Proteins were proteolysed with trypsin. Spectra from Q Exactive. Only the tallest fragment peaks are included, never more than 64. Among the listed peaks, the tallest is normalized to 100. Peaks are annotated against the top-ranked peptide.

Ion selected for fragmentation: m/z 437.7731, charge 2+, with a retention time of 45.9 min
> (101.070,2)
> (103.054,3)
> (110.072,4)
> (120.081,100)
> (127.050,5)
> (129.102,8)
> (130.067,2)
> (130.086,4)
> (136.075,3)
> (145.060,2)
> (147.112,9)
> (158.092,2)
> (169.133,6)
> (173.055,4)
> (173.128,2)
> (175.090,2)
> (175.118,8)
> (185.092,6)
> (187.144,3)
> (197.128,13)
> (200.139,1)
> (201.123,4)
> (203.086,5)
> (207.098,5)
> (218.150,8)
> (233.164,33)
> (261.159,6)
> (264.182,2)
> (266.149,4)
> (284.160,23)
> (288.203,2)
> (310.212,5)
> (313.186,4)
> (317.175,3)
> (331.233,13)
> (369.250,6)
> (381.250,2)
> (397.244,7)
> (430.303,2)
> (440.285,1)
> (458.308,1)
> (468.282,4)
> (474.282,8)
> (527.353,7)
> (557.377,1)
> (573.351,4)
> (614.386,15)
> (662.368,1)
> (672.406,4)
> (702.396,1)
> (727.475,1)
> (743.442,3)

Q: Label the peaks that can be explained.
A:
147.112,y1 +K
218.150,y2 +A
331.233,y3 +I
430.303,y4 +V
527.353,y5 +P
264.182,y5^2
614.386,y6 +S
727.475,y7 +L
261.159,b2 +FL
129.102,y1-H2O
130.086,y1-NH3
200.139,y2-H2O
201.123,y2-NH3
233.164,a2
169.133,PV-CO internal
185.092,SP internal
197.128,PV internal
266.149,SPV-H2O internal
284.160,SPV internal
310.212,PVI internal
381.250,PVIA internal
397.244,LSPV internal
120.081,imm. F

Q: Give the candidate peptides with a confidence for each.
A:
* FLSPVIAK: very high

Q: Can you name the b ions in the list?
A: b2.

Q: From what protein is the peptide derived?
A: YggT family protein (HMPREF9195_01323, A0AA87NSW9, Treponema medium), residues 142 to 149.